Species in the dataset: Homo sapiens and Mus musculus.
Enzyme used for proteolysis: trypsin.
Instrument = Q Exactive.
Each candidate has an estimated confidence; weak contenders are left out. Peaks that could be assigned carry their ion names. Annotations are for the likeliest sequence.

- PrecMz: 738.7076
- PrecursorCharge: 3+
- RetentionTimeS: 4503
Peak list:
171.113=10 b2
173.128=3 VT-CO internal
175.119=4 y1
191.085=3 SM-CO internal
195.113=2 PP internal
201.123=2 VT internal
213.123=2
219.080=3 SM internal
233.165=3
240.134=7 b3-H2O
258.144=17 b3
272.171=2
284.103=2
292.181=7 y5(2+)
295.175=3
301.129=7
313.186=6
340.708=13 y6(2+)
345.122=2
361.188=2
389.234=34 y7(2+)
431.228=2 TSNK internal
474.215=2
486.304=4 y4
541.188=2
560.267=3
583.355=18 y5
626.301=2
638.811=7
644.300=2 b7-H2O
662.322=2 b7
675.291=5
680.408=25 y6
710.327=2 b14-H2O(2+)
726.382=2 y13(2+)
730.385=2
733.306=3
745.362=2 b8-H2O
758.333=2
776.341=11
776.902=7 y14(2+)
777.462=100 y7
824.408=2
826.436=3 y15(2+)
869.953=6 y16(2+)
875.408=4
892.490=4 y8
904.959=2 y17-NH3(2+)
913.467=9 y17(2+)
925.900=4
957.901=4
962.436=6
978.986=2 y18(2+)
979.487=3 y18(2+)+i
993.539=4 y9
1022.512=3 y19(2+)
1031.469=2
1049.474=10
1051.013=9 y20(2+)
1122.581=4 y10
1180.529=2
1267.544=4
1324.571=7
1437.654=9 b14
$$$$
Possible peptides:
  IGSMSSVTSNKETDPPPPLTR - very high
Modifications: none
Chemical formula: C93H156N26O34S
Share of listed intensity explained: 74%
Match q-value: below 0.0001
From protein: Protein ITPRID2 (ITPRID2, P28290)
Residues: 268-288
Protein's organism: Homo sapiens
Observed mass: 2213.101 Da
Residues the ladder does not order: S9-K11, P18-T20